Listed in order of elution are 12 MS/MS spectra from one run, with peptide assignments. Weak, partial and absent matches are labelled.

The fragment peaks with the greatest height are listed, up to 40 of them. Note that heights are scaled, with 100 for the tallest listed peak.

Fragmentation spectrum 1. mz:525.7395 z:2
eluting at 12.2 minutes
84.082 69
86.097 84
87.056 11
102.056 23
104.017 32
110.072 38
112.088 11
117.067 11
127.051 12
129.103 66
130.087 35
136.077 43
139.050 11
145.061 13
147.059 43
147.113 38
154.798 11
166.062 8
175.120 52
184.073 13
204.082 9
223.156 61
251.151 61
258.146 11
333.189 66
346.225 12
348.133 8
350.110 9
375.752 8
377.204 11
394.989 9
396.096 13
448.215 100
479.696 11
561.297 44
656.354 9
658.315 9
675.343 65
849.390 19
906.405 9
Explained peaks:
m/z 175.120: y1
m/z 333.189: y3
m/z 448.215: y4
m/z 561.297: y5
m/z 675.343: y6
m/z 849.390: y7
m/z 906.405: y8
m/z 145.061: b2
m/z 658.315: y6-NH3
m/z 127.051: b2-H2O
m/z 184.073: b3-H2O
m/z 117.067: a2
m/z 86.097: imm(L/I)
m/z 87.056: imm(N)
m/z 112.088: imm(R-NH3)
Peptide: GSGC(pam)NLDSAR
Match confidence: 90%

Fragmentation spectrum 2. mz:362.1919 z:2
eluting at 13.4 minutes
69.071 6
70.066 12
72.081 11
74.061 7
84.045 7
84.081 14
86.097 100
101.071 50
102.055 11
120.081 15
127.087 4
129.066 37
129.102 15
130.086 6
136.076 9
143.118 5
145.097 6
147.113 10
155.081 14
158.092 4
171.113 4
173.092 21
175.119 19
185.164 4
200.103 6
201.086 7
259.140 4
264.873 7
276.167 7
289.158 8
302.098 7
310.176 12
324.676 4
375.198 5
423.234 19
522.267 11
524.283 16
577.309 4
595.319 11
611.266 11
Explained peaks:
m/z 175.119: y1
m/z 276.167: y2
m/z 423.234: y3
m/z 524.283: y4
m/z 595.319: y5
m/z 129.066: b2
m/z 200.103: b3
m/z 158.092: y1-NH3
m/z 259.140: y2-NH3
m/z 577.309: y5-H2O
m/z 289.158: y5-H2O++
m/z 324.676: y6-H2O++
m/z 101.071: a2
m/z 74.061: imm(T)
m/z 120.081: imm(F)
Peptide: GAATFTR
Match confidence: 99%

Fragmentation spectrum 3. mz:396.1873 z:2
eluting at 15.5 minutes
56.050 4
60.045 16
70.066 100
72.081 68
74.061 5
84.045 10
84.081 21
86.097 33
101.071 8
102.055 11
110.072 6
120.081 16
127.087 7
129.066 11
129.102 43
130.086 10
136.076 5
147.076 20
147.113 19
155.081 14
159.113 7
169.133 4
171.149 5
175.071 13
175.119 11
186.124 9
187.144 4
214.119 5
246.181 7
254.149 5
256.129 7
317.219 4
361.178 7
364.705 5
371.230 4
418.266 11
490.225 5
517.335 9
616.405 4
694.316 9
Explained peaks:
m/z 175.119: y1
m/z 490.225: y4
m/z 694.316: y6
m/z 155.081: b2
m/z 127.087: a2
m/z 70.066: imm(P)
m/z 84.045: imm(E-H2O)
m/z 102.055: imm(E)
m/z 120.081: imm(F)
Peptide: PGFEGER
Match confidence: 80%

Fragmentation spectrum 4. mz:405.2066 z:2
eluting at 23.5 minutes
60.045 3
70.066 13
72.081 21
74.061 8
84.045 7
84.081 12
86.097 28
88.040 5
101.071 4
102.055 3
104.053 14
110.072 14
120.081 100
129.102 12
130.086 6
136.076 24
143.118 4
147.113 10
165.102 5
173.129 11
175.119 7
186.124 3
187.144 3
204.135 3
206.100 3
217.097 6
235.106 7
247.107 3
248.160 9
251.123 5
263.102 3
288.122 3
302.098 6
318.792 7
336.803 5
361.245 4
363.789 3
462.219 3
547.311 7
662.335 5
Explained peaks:
m/z 147.113: y1
m/z 248.160: y2
m/z 361.245: y3
m/z 547.311: y5
m/z 662.335: y6
m/z 263.102: b2
m/z 129.102: y1-H2O
m/z 130.086: y1-NH3
m/z 235.106: a2
m/z 302.098: DGE internal
m/z 74.061: imm(T)
m/z 84.045: imm(E-H2O)
m/z 84.081: imm(K-NH3)
m/z 86.097: imm(L/I)
m/z 88.040: imm(D)
m/z 102.055: imm(E)
m/z 120.081: imm(F)
Peptide: FDGELTK
Match confidence: 85%
Source protein: Glucosamine-6-phosphate deaminase 1 (GNPDA1, P46926)

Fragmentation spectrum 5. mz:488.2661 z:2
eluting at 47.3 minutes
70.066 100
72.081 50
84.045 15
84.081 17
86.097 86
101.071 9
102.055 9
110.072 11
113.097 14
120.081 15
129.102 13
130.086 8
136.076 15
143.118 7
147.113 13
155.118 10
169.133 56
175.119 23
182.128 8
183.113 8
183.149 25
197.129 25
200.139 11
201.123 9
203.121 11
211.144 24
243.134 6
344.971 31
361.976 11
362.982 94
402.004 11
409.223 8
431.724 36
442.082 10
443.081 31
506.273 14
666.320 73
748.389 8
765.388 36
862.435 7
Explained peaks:
m/z 175.119: y1
m/z 409.223: y3
m/z 666.320: y6
m/z 765.388: y7
m/z 862.435: y8
m/z 431.724: y8++
m/z 211.144: b2
m/z 183.149: a2
m/z 169.133: PV-CO internal
m/z 197.129: PV internal
m/z 70.066: imm(P)
m/z 72.081: imm(V)
m/z 84.045: imm(E-H2O)
m/z 86.097: imm(L/I)
m/z 102.055: imm(E)
m/z 120.081: imm(F)
Peptide: LPVGAESFR
Match confidence: 99%
Source protein: Gamma-enolase (ENO2, P09104)

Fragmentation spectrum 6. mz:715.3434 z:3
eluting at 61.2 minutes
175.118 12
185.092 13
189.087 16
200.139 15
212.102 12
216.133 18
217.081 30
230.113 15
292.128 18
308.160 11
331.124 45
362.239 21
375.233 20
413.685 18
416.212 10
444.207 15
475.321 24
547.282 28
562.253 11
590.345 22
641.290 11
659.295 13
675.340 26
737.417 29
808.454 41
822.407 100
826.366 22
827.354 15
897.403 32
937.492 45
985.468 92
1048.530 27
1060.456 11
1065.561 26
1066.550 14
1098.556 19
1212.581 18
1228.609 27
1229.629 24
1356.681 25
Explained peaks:
m/z 362.239: y3
m/z 475.321: y4
m/z 590.345: y5
m/z 737.417: y6
m/z 808.454: y7
m/z 937.492: y8
m/z 1065.561: y9
m/z 1228.609: y10
m/z 1356.681: y12
m/z 230.113: b2
m/z 659.295: b6
m/z 1048.530: y9-NH3
m/z 212.102: b2-H2O
m/z 641.290: b6-H2O
m/z 826.366: b8-H2O
m/z 827.354: b8-NH3
m/z 897.403: b9-H2O
m/z 1060.456: b10-H2O
m/z 216.133: SK internal
m/z 292.128: YQ internal
m/z 444.207: TIDN internal
Peptide: QTIDNSQGAYQEAFDISKK selected as M+1
Match confidence: 80%

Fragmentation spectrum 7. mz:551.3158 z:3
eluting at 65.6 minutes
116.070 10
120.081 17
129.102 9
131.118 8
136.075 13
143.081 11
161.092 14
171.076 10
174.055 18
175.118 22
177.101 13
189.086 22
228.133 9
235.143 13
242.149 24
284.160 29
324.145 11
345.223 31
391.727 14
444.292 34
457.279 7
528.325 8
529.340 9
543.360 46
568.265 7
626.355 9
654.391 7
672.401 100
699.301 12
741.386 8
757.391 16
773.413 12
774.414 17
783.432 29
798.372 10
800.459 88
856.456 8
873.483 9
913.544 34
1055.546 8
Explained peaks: nothing assigned
Peptide: no reliable match

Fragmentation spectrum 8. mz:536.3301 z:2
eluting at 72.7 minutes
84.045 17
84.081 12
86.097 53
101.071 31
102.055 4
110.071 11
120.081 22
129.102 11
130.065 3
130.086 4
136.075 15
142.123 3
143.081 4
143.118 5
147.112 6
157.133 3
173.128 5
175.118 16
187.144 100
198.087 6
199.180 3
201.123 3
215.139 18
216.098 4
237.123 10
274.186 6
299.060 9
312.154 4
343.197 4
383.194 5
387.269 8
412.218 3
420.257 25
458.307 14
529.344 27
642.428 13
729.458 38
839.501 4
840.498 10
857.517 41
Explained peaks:
m/z 175.118: y1
m/z 274.186: y2
m/z 387.269: y3
m/z 458.307: y4
m/z 529.344: y5
m/z 642.428: y6
m/z 729.458: y7
m/z 857.517: y8
m/z 215.139: b2
m/z 343.197: b3
m/z 839.501: y8-H2O
m/z 840.498: y8-NH3
m/z 420.257: y8-H2O++
m/z 412.218: b4-H2O
m/z 187.144: a2
m/z 143.081: AA internal
m/z 173.128: SL-CO internal
m/z 198.087: QS-H2O internal
m/z 201.123: SL internal
m/z 216.098: QS internal
m/z 84.045: imm(Q-NH3)
m/z 86.097: imm(L/I)
m/z 101.071: imm(Q)
Peptide: TIQSLAAIVR
Match confidence: 99%
Source protein: Guanine nucleotide-binding protein G(o) subunit alpha (GNAO1, P09471)

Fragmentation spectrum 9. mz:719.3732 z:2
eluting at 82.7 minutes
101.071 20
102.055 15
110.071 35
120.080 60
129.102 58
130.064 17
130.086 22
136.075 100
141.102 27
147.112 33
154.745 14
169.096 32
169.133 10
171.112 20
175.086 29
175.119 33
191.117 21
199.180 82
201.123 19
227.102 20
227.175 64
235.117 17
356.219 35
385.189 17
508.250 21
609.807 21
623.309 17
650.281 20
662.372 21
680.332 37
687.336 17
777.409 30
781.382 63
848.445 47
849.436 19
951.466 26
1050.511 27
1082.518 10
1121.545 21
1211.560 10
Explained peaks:
m/z 623.309: y6
m/z 680.332: y7
m/z 781.382: y8
m/z 951.466: y10
m/z 1082.518: y11
m/z 1211.560: y12
m/z 227.175: b2
m/z 356.219: b3
m/z 508.250: y5-H2O
m/z 199.180: a2
m/z 102.055: imm(E)
m/z 110.071: imm(H)
Peptide: ILEMGITGPEGHAL
Match confidence: 90%
Source protein: Dihydropyrimidinase-related protein 1 (CRMP1, Q14194)

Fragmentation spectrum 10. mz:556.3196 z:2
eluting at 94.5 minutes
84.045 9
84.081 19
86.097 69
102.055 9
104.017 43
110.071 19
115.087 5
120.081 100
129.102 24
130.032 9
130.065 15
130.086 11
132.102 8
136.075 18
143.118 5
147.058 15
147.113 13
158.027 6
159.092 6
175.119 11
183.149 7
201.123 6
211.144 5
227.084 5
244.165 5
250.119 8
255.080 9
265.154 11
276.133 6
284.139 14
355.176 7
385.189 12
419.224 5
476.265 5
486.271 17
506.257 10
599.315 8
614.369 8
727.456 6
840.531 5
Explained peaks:
m/z 132.102: y1
m/z 486.271: y4
m/z 614.369: y5
m/z 727.456: y6
m/z 840.531: y7
m/z 385.189: b3
m/z 147.058: a1
m/z 355.176: PWA internal
m/z 84.081: imm(K-NH3)
m/z 86.097: imm(L/I)
m/z 159.092: imm(W)
Peptide: C(pam)PLLKPWAL
Match confidence: 90%
Source protein: Fructose-bisphosphate aldolase A (ALDOA, P04075)

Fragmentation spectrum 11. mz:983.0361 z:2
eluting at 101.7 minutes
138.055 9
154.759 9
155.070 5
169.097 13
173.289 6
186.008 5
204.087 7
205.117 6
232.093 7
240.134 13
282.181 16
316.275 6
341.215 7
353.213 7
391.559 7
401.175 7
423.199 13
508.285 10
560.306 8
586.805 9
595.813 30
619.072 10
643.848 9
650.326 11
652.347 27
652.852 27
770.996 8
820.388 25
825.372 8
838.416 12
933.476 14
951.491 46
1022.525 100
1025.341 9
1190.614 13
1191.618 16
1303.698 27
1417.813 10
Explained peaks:
m/z 205.117: y2
m/z 423.199: b4
m/z 650.326: b6
m/z 838.416: b8
m/z 951.491: b9
m/z 1022.525: b10
m/z 1190.614: b12
m/z 595.813: b12++
m/z 1303.698: b13
m/z 652.347: b13++
m/z 820.388: b8-H2O
m/z 933.476: b9-H2O
m/z 586.805: b12-H2O++
m/z 643.848: b13-NH3++
m/z 169.097: AP internal
m/z 232.093: SSG internal
m/z 240.134: APA internal
m/z 282.181: IAP internal
m/z 652.852: b13++ 13C
m/z 1191.618: b12 13C
Peptide: AVDHINSTIAPALISSGLSV
Match confidence: 90%
Source protein: Gamma-enolase (ENO2, P09104)

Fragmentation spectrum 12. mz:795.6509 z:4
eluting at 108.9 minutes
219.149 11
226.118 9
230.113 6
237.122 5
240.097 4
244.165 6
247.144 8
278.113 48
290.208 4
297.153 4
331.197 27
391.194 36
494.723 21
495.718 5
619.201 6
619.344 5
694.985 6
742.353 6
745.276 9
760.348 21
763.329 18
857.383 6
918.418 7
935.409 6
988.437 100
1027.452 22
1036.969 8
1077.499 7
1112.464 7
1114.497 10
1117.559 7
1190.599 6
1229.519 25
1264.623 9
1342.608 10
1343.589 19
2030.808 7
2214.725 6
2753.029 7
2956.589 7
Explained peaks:
m/z 244.165: y2
m/z 763.329: y6
m/z 988.437: y8
m/z 494.723: y8++
m/z 278.113: b2
m/z 391.194: b3
m/z 226.118: PQ internal
m/z 230.113: QT internal
m/z 745.276: PQTC(pam)DE internal
m/z 760.348: PEKEEF internal
Peptide: YNILPEKEEFPFALGVQTLPQTC(pam)DEPK selected as M+2
Match confidence: 55%

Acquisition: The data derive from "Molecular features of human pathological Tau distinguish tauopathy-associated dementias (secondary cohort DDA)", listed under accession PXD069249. The specimen is from Homo sapiens. Conditions of this sample: material: brain tissue, Brodmann area 39; extract: sarkosyl-insoluble fraction; clinical group: progressive supranuclear palsy. Proteolysis was carried out with trypsin. Tandem mass spectra were obtained on Q Exactive HF by means of HCD fragmentation.